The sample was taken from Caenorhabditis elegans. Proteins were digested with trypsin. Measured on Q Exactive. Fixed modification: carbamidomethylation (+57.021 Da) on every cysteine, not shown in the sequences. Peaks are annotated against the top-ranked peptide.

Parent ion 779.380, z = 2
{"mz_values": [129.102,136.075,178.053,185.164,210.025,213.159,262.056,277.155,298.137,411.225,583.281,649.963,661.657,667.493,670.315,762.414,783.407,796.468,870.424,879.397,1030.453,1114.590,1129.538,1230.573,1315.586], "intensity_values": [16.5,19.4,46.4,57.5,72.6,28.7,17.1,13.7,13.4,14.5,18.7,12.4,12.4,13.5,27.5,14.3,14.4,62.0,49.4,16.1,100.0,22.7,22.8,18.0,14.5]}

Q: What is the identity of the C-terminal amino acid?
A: Arginine, i.e. R.

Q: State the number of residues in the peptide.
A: It has 14 residues.

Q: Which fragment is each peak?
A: {"136.08": "immonium Y", "185.16": "a2", "213.16": "b2", "411.23": "b4-18", "583.28": "y5", "670.32": "y6", "783.41": "y7", "870.42": "y8", "1030.45": "y9", "1129.54": "y10", "1230.57": "y11"}

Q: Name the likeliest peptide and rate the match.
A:
1. LVDTVCSLSSSAYR [99%]